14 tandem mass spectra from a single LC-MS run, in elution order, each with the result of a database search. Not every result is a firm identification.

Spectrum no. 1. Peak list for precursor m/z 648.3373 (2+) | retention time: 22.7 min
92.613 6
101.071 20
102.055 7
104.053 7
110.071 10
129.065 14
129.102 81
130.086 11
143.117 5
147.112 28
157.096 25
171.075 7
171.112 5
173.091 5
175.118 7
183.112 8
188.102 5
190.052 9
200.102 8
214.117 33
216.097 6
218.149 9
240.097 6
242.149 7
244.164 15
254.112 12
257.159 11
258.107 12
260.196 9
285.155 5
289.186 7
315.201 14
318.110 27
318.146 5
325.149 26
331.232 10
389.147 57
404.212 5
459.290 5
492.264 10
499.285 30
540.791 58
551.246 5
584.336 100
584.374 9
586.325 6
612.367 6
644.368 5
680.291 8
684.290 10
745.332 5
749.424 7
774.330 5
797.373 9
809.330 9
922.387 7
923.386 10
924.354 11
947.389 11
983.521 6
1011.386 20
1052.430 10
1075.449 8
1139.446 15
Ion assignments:
y1: 147.112
y2: 218.149
y3: 315.201
y5: 499.285
y6: 612.367
y7: 749.424
b7: 684.290
b8: 797.373
y1-H2O: 129.102
y1-NH3: 130.086
b3-H2O: 258.107
E immonium: 102.055
H immonium: 110.071
Proposed sequence: SSTAAEHIPSPAK
Confidence: 90%
Alternative assignments: none found
Calculated mass: 1294.6517 Da | Mass error: +6.4 ppm | Intensity explained: 25% | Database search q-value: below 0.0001 | From protein: Hydroxymethylglutaryl-CoA synthase (HMGCS1, A0A671Y689) | Measured neutral mass: 1294.660 Da
Probably co-isolated: GVGASDEEM(+15.99)DAAK, 2+, precursor 648.27. Ions: b2 157.096, b3 214.117, b4 285.155, y3 289.186, y4 404.212, y5 551.246, y6 680.291, y7 809.330, y8 924.354, y9 1011.386, y11 1139.446

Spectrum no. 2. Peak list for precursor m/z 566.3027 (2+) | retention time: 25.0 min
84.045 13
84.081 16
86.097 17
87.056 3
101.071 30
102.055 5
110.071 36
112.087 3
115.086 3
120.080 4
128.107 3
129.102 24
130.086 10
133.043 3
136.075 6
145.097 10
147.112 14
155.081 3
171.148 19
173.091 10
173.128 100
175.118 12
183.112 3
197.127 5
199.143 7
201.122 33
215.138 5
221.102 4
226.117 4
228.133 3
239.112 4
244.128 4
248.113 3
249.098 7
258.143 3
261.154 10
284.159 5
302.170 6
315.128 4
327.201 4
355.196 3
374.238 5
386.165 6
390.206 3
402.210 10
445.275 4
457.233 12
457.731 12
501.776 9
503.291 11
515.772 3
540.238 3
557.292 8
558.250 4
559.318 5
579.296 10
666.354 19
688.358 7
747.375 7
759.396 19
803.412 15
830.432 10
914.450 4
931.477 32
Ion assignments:
y1: 147.112
y2: 261.154
y3: 374.238
y4: 445.275
y5: 559.318
y6: 688.358
y7: 759.396
y8: 830.432
y9: 931.477
y10^2: 515.772
b2: 201.122
b3: 302.170
y1-H2O: 129.102
y1-NH3: 130.086
y2-NH3: 244.128
y9-NH3: 914.450
y9-NH3^2: 457.731
b2-H2O: 183.112
b3-H2O: 284.159
b4-H2O: 355.196
a2: 173.128
precursor-H2O^2: 557.292
internal TA-CO: 145.097
internal TA-H2O: 155.081
internal TA: 173.091
internal IN: 228.133
internal AEN: 315.128
internal AAEN: 386.165
E-H2O immonium: 84.045
K-NH3 immonium: 84.081
L/I immonium: 86.097
N immonium: 87.056
E immonium: 102.055
Proposed sequence: TVTAAENAINK
Confidence: 99%
Alternative assignments: none found
Calculated mass: 1130.5932 Da | Mass error: -2.0 ppm | Intensity explained: 61% | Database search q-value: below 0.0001 | From protein: Tripartite motif containing 16 (trim16, A0A671XPR1) | Measured neutral mass: 1130.591 Da

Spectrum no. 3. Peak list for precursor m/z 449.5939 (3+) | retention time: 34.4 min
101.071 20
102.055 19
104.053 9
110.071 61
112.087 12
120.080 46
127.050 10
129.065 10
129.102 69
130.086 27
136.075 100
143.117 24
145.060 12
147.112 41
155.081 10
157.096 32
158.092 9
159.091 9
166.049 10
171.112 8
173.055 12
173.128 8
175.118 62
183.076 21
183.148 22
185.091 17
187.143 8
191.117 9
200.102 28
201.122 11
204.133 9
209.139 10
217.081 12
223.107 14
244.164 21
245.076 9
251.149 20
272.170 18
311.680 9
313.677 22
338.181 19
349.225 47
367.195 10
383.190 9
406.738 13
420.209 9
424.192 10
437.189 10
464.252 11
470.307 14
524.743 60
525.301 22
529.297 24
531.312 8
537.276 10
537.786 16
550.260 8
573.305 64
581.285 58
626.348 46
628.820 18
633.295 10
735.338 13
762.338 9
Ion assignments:
y1: 147.112
y2: 244.164
y5: 529.297
y6: 626.348
y6^2: 313.677
b5: 525.301
b6^2: 311.680
y1-H2O: 129.102
y1-NH3: 130.086
E immonium: 102.055
Proposed sequence: KIPEGPVPPSTPK
Confidence: 99%
Alternative assignments: none found
Calculated mass: 1345.7606 Da | Mass error: -0.5 ppm | Intensity explained: 21% | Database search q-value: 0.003 | From protein: Beta-galactosidase (GLB1, A0A671UKD2) | Measured neutral mass: 1345.760 Da

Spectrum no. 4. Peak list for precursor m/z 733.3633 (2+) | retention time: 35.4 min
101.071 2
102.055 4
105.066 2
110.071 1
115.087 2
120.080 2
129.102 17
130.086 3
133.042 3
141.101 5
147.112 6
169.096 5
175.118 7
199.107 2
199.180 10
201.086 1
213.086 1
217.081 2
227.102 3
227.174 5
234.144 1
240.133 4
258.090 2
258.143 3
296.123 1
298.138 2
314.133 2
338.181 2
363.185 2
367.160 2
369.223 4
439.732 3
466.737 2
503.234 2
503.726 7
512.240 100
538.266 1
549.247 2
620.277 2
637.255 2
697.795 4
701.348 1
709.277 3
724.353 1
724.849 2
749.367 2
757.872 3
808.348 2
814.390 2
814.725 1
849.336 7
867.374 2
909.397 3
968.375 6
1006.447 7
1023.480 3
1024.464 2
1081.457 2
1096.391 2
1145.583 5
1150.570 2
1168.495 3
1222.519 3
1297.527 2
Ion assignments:
y1: 175.118
y2: 338.181
y8: 1023.480
y8^2: 512.240
y10^2: 620.277
b2: 227.174
y6-NH3: 749.367
y7-NH3: 909.397
y8-NH3: 1006.447
y8-H2O^2: 503.234
y8-NH3^2: 503.726
y10-NH3: 1222.519
a2: 199.180
precursor-H2O^2: 724.353
precursor-NH3^2: 724.849
internal DP: 213.086
internal TD: 217.081
internal PC(+57.02): 258.090
internal TDP-H2O: 296.123
internal TDP: 314.133
C(cam) immonium: 133.042
Proposed sequence: LITDPC(+57.02)ASNRYR
Confidence: 90%
Alternative assignments: none found
Calculated mass: 1464.7143 Da | Mass error: -1.6 ppm | Intensity explained: 56% | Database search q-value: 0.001 | Measured neutral mass: 1464.712 Da

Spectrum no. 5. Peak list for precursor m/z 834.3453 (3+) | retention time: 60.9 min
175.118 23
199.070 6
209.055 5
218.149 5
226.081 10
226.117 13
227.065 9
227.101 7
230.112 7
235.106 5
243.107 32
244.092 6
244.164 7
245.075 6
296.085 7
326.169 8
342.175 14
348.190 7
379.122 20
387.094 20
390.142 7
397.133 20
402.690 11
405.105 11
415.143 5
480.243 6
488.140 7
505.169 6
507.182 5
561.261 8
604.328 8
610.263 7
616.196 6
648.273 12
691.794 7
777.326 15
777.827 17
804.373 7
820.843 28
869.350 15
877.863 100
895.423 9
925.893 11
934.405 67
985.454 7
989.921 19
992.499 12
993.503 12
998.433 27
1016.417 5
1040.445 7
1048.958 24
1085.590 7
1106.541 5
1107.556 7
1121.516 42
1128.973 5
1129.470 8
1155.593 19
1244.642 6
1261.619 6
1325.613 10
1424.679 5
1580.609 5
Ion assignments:
y1: 175.118
y5: 648.273
y6: 804.373
y6^2: 402.690
y9^2: 610.263
y10^2: 691.794
y12^2: 777.326
y13^2: 820.843
y14^2: 877.863
y15^2: 934.405
y16^2: 998.433
y17^2: 1048.958
y18^2: 1128.973
b2: 245.075
b3: 405.105
y8-NH3: 1016.417
y14-NH3^2: 869.350
y15-NH3^2: 925.893
y16-NH3^2: 989.921
y17-NH3^2: 1040.445
b2-H2O: 227.065
b3-H2O: 387.094
b4-H2O: 488.140
b5-H2O: 616.196
internal TQ: 230.112
internal C(+57.02)TQ: 390.142
internal DC(+57.02)TQ: 505.169
y12^2 13C: 777.827
y18^2 13C: 1129.470
Proposed sequence: EDC(+57.02)TQINSGNYWNDRPC(+57.02)TDR
Confidence: 99%
Alternative assignments: none found
Calculated mass: 2500.0132 Da | Mass error: +0.4 ppm | Intensity explained: 58% | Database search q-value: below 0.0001 | From protein: Galactose-specific lectin nattectin-like (LOC115584950, A0A671U3V0) | Measured neutral mass: 2500.014 Da

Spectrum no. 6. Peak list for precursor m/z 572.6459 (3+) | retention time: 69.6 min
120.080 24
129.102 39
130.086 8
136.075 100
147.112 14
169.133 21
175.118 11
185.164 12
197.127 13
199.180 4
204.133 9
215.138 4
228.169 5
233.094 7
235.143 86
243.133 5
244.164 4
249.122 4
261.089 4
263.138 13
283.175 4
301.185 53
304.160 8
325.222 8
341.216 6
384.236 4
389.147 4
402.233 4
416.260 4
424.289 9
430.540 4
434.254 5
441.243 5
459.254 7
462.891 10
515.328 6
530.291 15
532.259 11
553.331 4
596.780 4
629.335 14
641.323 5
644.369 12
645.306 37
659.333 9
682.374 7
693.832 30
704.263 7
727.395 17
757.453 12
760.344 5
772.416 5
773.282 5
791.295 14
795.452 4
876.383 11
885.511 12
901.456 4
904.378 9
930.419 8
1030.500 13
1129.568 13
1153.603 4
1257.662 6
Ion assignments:
y1: 147.112
y2: 204.133
y3: 301.185
y4: 402.233
y6: 530.291
y7: 659.333
y8: 772.416
y9: 901.456
y10: 1030.500
y11: 1129.568
y14^2: 727.395
b2: 263.138
b4: 459.254
b11: 1257.662
b11^2: 629.335
y1-H2O: 129.102
y1-NH3: 130.086
y3-H2O: 283.175
y7-H2O: 641.323
b4-H2O: 441.243
a2: 235.143
internal VP-CO: 169.133
internal VP: 197.127
internal EL-CO: 215.138
internal VK: 228.169
internal EL: 243.133
internal PVK: 325.222
internal VPVK: 424.289
internal PVKVE: 553.331
internal PVKVEE: 682.374
Y immonium: 136.075
Proposed sequence: YVPVKVEELEAGTPGK
Confidence: 99%
Alternative assignments: none found
Calculated mass: 1714.9142 Da | Mass error: +1.0 ppm | Intensity explained: 63% | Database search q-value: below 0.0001 | From protein: thioredoxin-disulfide reductase (NADPH) (TXNRD3, A0A671UZH0) | Measured neutral mass: 1714.916 Da
Probably co-isolated: MGERDDSLPPEFRPTEEER, 4+, precursor 573.27. Ions: y1 175.118, y2 304.160, b6 704.263, y6 760.344, b7 791.295, b8 904.378

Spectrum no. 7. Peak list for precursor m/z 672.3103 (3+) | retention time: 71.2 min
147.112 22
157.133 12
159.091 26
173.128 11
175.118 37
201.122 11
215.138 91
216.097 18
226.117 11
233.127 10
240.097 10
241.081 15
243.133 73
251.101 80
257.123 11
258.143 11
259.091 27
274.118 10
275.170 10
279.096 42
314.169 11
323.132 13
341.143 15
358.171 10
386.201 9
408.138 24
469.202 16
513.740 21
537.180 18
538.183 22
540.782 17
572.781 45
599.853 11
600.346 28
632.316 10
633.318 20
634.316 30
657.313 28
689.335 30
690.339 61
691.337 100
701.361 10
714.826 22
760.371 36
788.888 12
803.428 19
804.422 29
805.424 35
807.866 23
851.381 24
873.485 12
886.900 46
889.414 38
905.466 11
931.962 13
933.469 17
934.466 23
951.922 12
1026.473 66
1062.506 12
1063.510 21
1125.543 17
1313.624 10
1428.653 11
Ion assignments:
y1: 175.118
y5: 600.346
y6: 760.371
y7: 889.414
y8: 1026.473
y8^2: 513.740
y9: 1125.543
y11: 1313.624
y11^2: 657.313
y12: 1428.653
y12^2: 714.826
y13^2: 807.866
y14^2: 851.381
y15^2: 886.900
b2: 243.133
b3: 314.169
a2: 215.138
W immonium: 159.091
Proposed sequence: LEASWDSTVHEC(+57.02)PQLSR
Confidence: 90%
Alternative assignments: none found
Calculated mass: 2013.9214 Da | Mass error: -6.1 ppm | Intensity explained: 38% | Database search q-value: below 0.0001 | From protein: Kinesin family member 13B (KIF13B, A0A671XLT9) | Measured neutral mass: 2013.909 Da

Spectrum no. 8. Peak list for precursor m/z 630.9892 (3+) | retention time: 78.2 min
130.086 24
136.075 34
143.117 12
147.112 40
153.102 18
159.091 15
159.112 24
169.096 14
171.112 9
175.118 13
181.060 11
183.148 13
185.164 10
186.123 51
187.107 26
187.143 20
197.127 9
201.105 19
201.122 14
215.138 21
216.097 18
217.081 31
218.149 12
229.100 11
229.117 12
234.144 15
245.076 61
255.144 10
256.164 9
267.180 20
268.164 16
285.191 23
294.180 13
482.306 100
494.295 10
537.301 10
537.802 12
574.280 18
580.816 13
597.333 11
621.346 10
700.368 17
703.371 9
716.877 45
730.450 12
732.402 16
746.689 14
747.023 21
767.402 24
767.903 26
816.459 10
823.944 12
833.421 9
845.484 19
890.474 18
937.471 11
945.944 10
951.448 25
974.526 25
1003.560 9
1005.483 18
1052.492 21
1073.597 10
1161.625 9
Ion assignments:
y1: 175.118
y4: 482.306
y5: 597.333
y8: 937.471
y12^2: 716.877
y13^2: 767.402
y14^2: 823.944
b2: 245.076
y2-NH3: 255.144
a2: 217.081
y13^2 13C: 767.903
Proposed sequence: DEITPERIPQDDPLPR
Confidence: 90%
Alternative assignments: none found
Calculated mass: 1889.9483 Da | Mass error: -1.3 ppm | Intensity explained: 28% | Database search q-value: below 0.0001 | From protein: GTPase-activating protein and VPS9 domain-containing protein 1 (GAPVD1, A0A671UMW0) | Measured neutral mass: 1889.946 Da
Probably co-isolated: VSVELTHSLFK, 2+, precursor 630.35. Ions: y1 147.112, b2 187.107, y2 294.180, y4 494.295, y6 732.402, y7 845.484, y8 974.526, y9 1073.597

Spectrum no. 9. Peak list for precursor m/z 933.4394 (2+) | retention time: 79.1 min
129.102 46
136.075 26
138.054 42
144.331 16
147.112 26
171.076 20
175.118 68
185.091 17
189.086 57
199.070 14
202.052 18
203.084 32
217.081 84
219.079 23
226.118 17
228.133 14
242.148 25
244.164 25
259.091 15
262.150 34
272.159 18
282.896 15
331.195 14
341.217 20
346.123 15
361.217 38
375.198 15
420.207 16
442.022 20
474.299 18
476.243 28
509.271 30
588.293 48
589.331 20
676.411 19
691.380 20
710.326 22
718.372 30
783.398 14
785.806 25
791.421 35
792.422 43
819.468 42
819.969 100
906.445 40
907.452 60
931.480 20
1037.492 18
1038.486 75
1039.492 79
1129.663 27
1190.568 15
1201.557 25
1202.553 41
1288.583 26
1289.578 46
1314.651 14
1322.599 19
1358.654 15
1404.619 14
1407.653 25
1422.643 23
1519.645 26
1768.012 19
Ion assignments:
y1: 175.118
y3: 375.198
y4: 476.243
y5: 589.331
y6: 718.372
y8: 931.480
y12: 1422.643
b2: 203.084
y12-CH4SO: 1358.654
Proposed sequence: AMLQTDQM(+15.99)NVELTAER
Confidence: 60%
Alternative assignments: AM(+15.99)LQTDQMNVELTAER, probability 30%
From protein: Myosin-9 (MYH9, A0A671YF98) | Measured neutral mass: 1864.864 Da
Probably co-isolated: SEEDDSYMDTSEIVSR, 2+, precursor 931.88. Ions: b2 217.081, y2 262.150, b3 346.123, y3 361.217, y4 474.299, y7 791.421, y8 906.445, y9 1037.492

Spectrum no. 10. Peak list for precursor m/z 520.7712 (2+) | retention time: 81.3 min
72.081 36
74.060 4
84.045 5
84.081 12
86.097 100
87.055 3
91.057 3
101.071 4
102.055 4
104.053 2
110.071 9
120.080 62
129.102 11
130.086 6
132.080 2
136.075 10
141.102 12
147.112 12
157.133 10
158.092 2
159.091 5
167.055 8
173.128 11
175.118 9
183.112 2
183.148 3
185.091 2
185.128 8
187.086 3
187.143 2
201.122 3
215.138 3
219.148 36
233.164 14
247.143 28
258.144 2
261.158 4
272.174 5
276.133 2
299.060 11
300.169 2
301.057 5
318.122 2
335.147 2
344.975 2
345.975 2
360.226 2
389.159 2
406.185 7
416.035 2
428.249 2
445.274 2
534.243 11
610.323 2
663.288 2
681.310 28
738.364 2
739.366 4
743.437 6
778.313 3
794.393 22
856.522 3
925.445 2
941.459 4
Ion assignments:
y1: 175.118
y2: 335.147
y3: 406.185
y4: 534.243
y5: 681.310
y6: 794.393
y7: 941.459
b2: 247.143
b3: 360.226
y1-NH3: 158.092
y2-NH3: 318.122
y3-NH3: 389.159
a2: 219.148
internal FI-CO: 233.164
internal FI: 261.158
internal FQ: 276.133
V immonium: 72.081
Q-NH3 immonium: 84.045
L/I immonium: 86.097
Q immonium: 101.071
F immonium: 120.080
Proposed sequence: VFIFQAC(+57.02)R
Confidence: 99%
Alternative assignments: none found
Calculated mass: 1039.5273 Da | Mass error: +0.5 ppm | Intensity explained: 65% | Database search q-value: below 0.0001 | From protein: Caspase-6 (CASP6, A0A671WS44) | Measured neutral mass: 1039.528 Da

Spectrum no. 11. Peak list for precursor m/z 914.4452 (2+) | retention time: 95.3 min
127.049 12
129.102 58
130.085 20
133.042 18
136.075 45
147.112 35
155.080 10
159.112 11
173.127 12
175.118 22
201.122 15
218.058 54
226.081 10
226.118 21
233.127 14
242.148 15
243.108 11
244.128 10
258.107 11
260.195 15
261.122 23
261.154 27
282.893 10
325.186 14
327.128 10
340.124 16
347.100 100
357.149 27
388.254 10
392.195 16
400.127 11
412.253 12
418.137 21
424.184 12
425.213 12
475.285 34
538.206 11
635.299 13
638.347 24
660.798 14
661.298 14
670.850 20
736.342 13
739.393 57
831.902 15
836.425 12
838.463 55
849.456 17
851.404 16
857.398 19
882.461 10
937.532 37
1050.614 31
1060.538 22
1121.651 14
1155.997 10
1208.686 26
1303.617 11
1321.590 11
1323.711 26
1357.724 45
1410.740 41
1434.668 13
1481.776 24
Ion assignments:
y1: 147.112
y2: 260.195
y3: 388.254
y4: 475.285
y5: 638.347
y6: 739.393
y7: 838.463
y8: 937.532
y9: 1050.614
y10: 1121.651
y11: 1208.686
y12: 1323.711
y13: 1410.740
y14: 1481.776
b2: 218.058
b3: 347.100
b4: 418.137
y1-H2O: 129.102
y1-NH3: 130.085
b4-H2O: 400.127
a1: 133.042
internal VT-CO: 173.127
internal VT: 201.122
internal QL: 242.148
internal GEA: 258.107
Y immonium: 136.075
Proposed sequence: C(+57.02)GEASDSALVVTYSQLK
Confidence: 99%
Alternative assignments: none found
Calculated mass: 1826.8720 Da | Mass error: +2.1 ppm | Intensity explained: 58% | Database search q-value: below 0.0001 | From protein: Thiosulfate:glutathione sulfurtransferase-like (si:ch211-161h7.8, A0A671W8U0) | Measured neutral mass: 1826.876 Da

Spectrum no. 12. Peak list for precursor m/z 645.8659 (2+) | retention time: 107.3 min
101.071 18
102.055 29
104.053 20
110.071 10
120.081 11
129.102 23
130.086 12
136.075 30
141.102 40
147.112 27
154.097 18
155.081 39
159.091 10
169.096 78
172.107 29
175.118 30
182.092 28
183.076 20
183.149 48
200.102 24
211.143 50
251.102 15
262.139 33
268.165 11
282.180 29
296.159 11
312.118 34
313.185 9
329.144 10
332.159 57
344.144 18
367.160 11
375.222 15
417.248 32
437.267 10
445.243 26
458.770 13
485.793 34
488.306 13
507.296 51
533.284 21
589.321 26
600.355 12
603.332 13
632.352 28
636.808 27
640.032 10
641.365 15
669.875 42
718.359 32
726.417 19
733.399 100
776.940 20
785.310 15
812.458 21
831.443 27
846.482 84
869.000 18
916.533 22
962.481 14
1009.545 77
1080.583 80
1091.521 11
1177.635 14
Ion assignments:
y1: 175.118
y4: 533.284
y5: 632.352
y6: 733.399
y7: 846.482
y8: 1009.545
y9: 1080.583
y10: 1177.635
y10^2: 589.321
b2: 211.143
b3: 282.180
b4: 445.243
b6-H2O: 641.365
a2: 183.149
a4: 417.248
internal PAY: 332.159
Q immonium: 101.071
M immonium: 104.053
Y immonium: 136.075
Proposed sequence: LPAYLTVQMVR
Confidence: 99%
Alternative assignments: none found
Calculated mass: 1289.7166 Da | Mass error: +0.5 ppm | Intensity explained: 44% | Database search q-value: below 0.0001 | From protein: Ubiquitin carboxyl-terminal hydrolase (USP14, A0A671Y160) | Measured neutral mass: 1289.717 Da

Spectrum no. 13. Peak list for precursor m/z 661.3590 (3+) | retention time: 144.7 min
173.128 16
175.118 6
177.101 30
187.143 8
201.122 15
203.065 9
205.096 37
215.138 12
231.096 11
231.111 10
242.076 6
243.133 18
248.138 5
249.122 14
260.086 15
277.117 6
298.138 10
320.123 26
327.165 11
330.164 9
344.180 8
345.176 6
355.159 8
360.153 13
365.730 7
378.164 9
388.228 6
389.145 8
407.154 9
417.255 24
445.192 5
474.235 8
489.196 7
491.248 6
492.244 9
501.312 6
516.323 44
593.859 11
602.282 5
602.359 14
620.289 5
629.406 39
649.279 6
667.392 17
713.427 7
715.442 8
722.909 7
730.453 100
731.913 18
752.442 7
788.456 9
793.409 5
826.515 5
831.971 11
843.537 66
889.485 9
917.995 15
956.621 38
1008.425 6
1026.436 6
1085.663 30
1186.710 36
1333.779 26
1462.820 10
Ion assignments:
y3: 417.255
y4: 516.323
y5: 629.406
y6: 730.453
y6^2: 365.730
y7: 843.537
y8: 956.621
y9: 1085.663
y10: 1186.710
y10^2: 593.859
y11: 1333.779
y11^2: 667.392
y12: 1462.820
y12^2: 731.913
y13^2: 788.456
y14^2: 831.971
y15^2: 889.485
y16^2: 917.995
b2: 205.096
b3: 320.123
b4: 407.154
b6: 649.279
b9: 1026.436
y6-NH3: 713.427
y7-NH3: 826.515
y12-H2O^2: 722.909
b4-H2O: 389.145
b9-H2O: 1008.425
a2: 177.101
internal SL-CO: 173.128
internal LT-CO: 187.143
internal SL: 201.122
internal DS: 203.065
internal LT: 215.138
internal TE: 231.096
internal FT-H2O: 231.111
internal GDS-H2O: 242.076
internal LE: 243.133
internal FT: 249.122
internal GDS: 260.086
internal EF: 277.117
internal SLE: 330.164
internal TEL: 344.180
internal EFT-H2O: 360.153
internal EFT: 378.164
internal DSLE: 445.192
internal LEFT: 491.248
Proposed sequence: FGDSLEFTELLTLVNRK
Confidence: 99%
Alternative assignments: none found
Calculated mass: 1981.0520 Da | Mass error: +1.6 ppm | Intensity explained: 87% | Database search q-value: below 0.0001 | From protein: Caspase-6 (CASP6, A0A671WSW7) | Measured neutral mass: 1981.055 Da

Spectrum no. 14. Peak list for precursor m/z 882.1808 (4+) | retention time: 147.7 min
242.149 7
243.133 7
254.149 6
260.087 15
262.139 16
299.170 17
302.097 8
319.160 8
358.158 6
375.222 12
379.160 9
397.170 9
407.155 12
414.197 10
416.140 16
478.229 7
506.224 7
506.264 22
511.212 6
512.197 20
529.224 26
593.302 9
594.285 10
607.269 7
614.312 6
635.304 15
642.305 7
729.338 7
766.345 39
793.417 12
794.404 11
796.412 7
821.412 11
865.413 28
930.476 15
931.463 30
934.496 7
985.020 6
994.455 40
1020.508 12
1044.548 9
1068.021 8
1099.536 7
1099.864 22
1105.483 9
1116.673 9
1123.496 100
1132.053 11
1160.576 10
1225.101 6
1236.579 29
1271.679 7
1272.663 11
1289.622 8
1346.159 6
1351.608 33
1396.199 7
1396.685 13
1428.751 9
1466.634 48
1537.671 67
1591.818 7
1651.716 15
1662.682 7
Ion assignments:
y5: 593.302
y7: 793.417
y8: 930.476
y11: 1271.679
y25^2: 1396.199
y30^3: 1099.536
b24-H2O^2: 1289.622
y30^3 13C: 1099.864
Proposed sequence: TQSGDFVTLEEGKGDLEEYGVDLLHTVFQNGK
Confidence: 60%
Alternative assignments: none found
Measured neutral mass: 3524.694 Da

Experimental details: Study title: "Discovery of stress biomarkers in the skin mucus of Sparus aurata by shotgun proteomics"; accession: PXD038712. The sample material stems from Sparus aurata. Sample details: material: skin mucus; treatment: hypoxia. The protein sample was treated with trypsin for digestion. Spectra were acquired on Q Exactive.